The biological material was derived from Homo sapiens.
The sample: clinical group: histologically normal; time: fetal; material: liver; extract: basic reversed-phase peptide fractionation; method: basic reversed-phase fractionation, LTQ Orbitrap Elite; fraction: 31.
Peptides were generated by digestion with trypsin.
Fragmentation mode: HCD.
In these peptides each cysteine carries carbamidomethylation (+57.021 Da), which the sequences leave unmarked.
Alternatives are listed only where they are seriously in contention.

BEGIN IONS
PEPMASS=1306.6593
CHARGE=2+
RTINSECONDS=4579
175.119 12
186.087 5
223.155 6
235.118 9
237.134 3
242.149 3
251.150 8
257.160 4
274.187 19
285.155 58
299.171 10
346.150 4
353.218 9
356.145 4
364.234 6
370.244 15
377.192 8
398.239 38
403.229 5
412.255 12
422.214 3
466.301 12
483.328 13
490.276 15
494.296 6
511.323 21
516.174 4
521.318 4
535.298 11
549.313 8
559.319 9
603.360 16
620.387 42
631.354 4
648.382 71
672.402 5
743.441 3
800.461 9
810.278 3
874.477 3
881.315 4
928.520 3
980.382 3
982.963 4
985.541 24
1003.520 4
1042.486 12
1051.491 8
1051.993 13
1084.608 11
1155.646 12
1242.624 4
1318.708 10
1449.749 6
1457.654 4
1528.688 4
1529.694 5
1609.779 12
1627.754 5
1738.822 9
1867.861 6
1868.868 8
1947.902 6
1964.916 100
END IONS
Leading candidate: VGQILHPEECMYAVGQGALGVEVR
Reliability: 0.99
Chemical formula: C113H182N32O35S2 | Error: +5.9 ppm | Backbone bonds with an ion: 20 of 23 | Protein: Porphobilinogen deaminase (HMBS, P08397) | Species: Homo sapiens | Stretches of unproven order: V1-Q3, G20-V21
Ions assigned: 175.119 (y1), 186.087 (internal GQ), 223.155 (internal LH-28), 235.118 (internal HP), 242.149 (internal QI), 251.150 (internal LH), 257.160 (a3), 274.187 (y2), 285.155 (b3), 299.171 (internal GQI), 356.145 (internal PEE), 364.234 (internal ILH), 370.244 (a4), 398.239 (b4), 403.229 (y3), 412.255 (internal GQIL), 483.328 (a5), 494.296 (b5-17), 511.323 (b5), 516.174 (internal PEEC), 559.319 (y5), 620.387 (a6), 631.354 (b6-17), 648.382 (b6), 672.402 (y6), 743.441 (y7), 800.461 (y8), 810.278 (internal PEECMY), 874.477 (b8), 928.520 (y9), 982.963 (y18(2+)), 985.541 (y10), 1003.520 (b9), 1042.486 (y19-18(2+)), 1051.491 (y19(2+)), 1051.993 (y19(2+) M+1), 1084.608 (y11), 1155.646 (y12), 1318.708 (y13), 1449.749 (y14), 1457.654 (b12), 1528.688 (b13), 1529.694 (b13 M+1), 1609.779 (y15), 1627.754 (b14), 1738.822 (y16), 1867.861 (y17), 1868.868 (y17 M+1), 1947.902 (y18-17), 1964.916 (y18)